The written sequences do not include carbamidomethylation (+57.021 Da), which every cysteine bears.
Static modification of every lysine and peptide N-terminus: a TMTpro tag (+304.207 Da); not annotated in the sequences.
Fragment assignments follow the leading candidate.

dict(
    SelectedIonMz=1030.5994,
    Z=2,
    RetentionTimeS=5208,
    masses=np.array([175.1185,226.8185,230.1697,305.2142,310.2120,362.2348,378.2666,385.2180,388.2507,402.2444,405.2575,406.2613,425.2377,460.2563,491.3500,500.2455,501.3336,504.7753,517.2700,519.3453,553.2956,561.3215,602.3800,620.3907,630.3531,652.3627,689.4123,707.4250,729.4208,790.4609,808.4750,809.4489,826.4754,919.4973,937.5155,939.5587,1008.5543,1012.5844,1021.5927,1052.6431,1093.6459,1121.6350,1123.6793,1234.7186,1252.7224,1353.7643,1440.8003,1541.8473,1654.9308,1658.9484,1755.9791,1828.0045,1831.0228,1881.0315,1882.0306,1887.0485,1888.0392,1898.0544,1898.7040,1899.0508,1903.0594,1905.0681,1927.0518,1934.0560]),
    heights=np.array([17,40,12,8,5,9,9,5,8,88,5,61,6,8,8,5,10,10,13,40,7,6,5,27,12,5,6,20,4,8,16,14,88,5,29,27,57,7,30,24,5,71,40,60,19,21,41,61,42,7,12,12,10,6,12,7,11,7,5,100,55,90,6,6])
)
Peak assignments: 175.1185 y_1, 305.2142 tag ion, 310.2120 int LPV, 378.2666 a_1, 385.2180 y_3-NH3, 402.2444 y_3, 406.2613 b_1, 425.2377 int PVLD, 491.3500 a_2, 500.2455 y_4-NH3, 501.3336 b_2-H2O, 517.2700 y_4, 519.3453 b_2, 553.2956 int PVLDQ, 602.3800 b_3-H2O, 620.3907 b_3, 630.3531 y_5, 652.3627 int PVLDQV, 689.4123 b_4-H2O, 707.4250 b_4, 729.4208 y_6, 790.4609 b_5-H2O, 808.4750 b_5, 809.4489 y_7-NH3, 826.4754 y_7, 919.4973 b_6-H2O, 937.5155 b_6, 939.5587 y_8, 1008.5543 b_7, 1021.5927 parent-H2O(2+), 1052.6431 y_9, 1093.6459 a_8, 1121.6350 b_8, 1123.6793 y_10, 1234.7186 b_9, 1252.7224 y_11, 1353.7643 y_12, 1440.8003 y_13, 1541.8473 y_14, 1654.9308 y_15, 1658.9484 b_13
Assignment: TITSTEALLPVLDQVR - very strong
Modifications: only the fixed ones
Molecular formula: C85[13C]7H159N21[15N]2O29
Monoisotopic mass: 2059.1850 Da
Precursor mass error: -0.3 ppm
Share of listed intensity explained: 70%
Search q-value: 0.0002
Stretches of unproven order: Q14-V15

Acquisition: Cleavage enzyme: trypsin. The instrument was Orbitrap Fusion Lumos.